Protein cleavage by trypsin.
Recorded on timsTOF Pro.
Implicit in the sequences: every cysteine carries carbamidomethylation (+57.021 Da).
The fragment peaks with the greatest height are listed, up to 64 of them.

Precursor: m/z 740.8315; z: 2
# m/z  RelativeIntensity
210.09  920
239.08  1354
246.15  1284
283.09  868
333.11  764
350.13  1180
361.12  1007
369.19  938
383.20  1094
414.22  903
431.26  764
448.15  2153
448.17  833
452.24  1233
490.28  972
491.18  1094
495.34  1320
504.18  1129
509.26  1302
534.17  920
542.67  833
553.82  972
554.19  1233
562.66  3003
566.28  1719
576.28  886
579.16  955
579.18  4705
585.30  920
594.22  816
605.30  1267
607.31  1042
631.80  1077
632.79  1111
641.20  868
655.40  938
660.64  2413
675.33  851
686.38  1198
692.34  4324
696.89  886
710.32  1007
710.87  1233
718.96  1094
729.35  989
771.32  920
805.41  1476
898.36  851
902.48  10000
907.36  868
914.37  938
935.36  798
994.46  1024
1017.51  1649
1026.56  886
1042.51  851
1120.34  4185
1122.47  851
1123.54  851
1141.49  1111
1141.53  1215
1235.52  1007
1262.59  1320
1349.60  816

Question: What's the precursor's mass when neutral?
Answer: First m/z − 1.00728, then × 2: 1479.648 Da.

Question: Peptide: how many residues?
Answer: The peptide is 13 residues long.

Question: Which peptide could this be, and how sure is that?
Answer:
1. MSMNDPLSDMIAR, probability 0.99

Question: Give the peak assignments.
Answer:
246.15	y2
350.13	b3
361.12	internal-MND
448.15	internal-SMND
490.28	y4
509.26	y9(2+)
566.28	y10(2+)
579.18	b5
605.30	y5
631.80	y11(2+)
675.33	y12(2+)
692.34	y6
771.32	b7-H2O
805.41	y7
902.48	y8
1017.51	y9
1235.52	b11
1262.59	y11
1349.60	y12

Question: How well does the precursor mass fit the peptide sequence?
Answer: Referenced to the computed m/z of 740.8333, the error is -2.4 ppm.

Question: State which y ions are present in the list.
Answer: y2, y4, y5, y6, y7, y8, y9, y10, y11 and y12.